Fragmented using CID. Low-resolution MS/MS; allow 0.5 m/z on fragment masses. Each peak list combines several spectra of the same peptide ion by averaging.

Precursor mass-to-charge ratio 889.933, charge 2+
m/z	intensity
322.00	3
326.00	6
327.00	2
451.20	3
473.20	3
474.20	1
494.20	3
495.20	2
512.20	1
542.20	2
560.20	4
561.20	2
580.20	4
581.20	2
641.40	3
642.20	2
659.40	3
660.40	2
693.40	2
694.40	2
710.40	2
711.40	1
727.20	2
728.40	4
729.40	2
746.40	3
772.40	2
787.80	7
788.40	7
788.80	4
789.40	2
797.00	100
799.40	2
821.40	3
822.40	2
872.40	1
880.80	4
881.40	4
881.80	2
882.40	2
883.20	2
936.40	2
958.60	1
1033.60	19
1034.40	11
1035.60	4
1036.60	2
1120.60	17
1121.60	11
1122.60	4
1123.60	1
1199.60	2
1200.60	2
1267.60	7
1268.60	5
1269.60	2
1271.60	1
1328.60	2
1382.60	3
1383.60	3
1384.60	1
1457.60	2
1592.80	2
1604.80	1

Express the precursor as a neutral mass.
1777.851 Da, obtained as 2 × (m/z − 1.00728).

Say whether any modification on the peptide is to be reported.
No modification to report.

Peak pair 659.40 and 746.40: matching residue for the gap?
Gap of 87.00 observed, consistent with residue mass 87.03 for serine (S).

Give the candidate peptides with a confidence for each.
1) SVPLDFSPDQIEEFR, firm, 99%

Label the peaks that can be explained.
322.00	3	y2+
326.00	6	unassigned
327.00	2	unassigned
451.20	3	y3+
473.20	3	unassigned
474.20	1	unassigned
494.20	3	b5-H2O+
495.20	2	unassigned
512.20	1	unassigned
542.20	2	unassigned
560.20	4	unassigned
561.20	2	unassigned
580.20	4	y4+
581.20	2	y4+ M+1
641.40	3	b6-H2O+
642.20	2	unassigned
659.40	3	b6+
660.40	2	unassigned
693.40	2	y5+
694.40	2	unassigned
710.40	2	unassigned
711.40	1	unassigned
727.20	2	unassigned
728.40	4	b7-H2O+
729.40	2	b7-H2O+ M+1
746.40	3	b7+
772.40	2	unassigned
787.80	7	unassigned
788.40	7	unassigned
788.80	4	unassigned
789.40	2	unassigned
797.00	100	y13++
799.40	2	unassigned
821.40	3	y6+
822.40	2	y6+ M+1
872.40	1	unassigned
880.80	4	unassigned
881.40	4	unassigned
881.80	2	unassigned
882.40	2	unassigned
883.20	2	unassigned
936.40	2	unassigned
958.60	1	unassigned
1033.60	19	y8+
1034.40	11	y8+ M+1
1035.60	4	unassigned
1036.60	2	unassigned
1120.60	17	y9+
1121.60	11	y9+ M+1
1122.60	4	unassigned
1123.60	1	unassigned
1199.60	2	b11+
1200.60	2	unassigned
1267.60	7	y10+
1268.60	5	y10+ M+1
1269.60	2	unassigned
1271.60	1	unassigned
1328.60	2	unassigned
1382.60	3	y11+
1383.60	3	unassigned
1384.60	1	unassigned
1457.60	2	unassigned
1592.80	2	unassigned
1604.80	1	unassigned

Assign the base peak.
The peak at m/z 797.00 is y13++: the last 13 residues (PLDFSPDQIEEFR), charge 2+.

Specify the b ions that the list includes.
b6, b7 and b11.

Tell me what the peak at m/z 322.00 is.
The ion observed at m/z 322.00 is y2+. It represents the last 2 residues (FR), charge 1+.

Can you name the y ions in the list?
y2, y3, y4, y5, y6, y8, y9, y10, y11 and y13.